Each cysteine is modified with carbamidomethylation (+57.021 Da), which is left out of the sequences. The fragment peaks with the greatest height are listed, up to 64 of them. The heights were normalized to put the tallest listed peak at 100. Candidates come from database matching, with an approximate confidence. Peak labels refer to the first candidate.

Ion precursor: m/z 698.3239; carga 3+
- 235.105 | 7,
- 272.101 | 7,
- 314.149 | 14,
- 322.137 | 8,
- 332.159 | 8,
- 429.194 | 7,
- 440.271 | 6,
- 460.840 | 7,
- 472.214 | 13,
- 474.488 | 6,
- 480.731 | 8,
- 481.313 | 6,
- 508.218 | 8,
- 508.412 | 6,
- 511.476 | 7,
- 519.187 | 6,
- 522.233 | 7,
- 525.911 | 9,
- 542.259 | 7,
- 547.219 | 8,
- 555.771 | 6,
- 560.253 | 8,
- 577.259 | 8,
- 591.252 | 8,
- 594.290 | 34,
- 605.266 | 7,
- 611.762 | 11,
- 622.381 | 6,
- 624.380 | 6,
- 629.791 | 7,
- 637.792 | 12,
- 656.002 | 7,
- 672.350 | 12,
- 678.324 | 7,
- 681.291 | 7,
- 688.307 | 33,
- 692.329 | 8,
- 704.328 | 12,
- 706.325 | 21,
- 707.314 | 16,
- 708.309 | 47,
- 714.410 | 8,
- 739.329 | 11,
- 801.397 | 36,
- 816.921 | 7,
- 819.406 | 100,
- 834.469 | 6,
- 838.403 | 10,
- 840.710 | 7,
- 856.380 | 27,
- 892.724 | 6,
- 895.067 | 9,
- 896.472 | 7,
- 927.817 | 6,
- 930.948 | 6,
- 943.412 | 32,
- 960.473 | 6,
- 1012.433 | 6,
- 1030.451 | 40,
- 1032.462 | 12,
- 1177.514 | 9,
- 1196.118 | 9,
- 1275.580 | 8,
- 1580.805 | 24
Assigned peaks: b7 819.406 | y9 1030.451 | b7-H2O 801.397 | y5 594.290 | b6-H2O 688.307 | y8 943.412 | y7 856.380 | b6 706.325 | int(FPS-H2O) 314.149 | y8²⁺ 472.214 | y11²⁺ 637.792 | y10 1177.514 | precursor-H2O³⁺ 692.329 | int(FPS) 332.159 | y5-NH3 577.259 | b4 522.233 | int(PFSSFD) 681.291 | a6 678.324 | y9-H2O 1012.433
Candidates:
#1 KMDFPSIPFSSFDFNEGK | probable
PTMs: none; Molecular formula: C97H137N21O29S; Mass error: -5.4 ppm; Matched intensity: 51%; From protein: Alpha-amylase (LOC115170190, A0A673Z665); Observed mass: 2091.950 Da; Stretches of unproven order: K1-F4, P5-S6, F12-D13, F14-K18

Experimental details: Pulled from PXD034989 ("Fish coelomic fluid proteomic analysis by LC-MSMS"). Proteolytic enzyme: trypsin. Acquired on timsTOF Pro.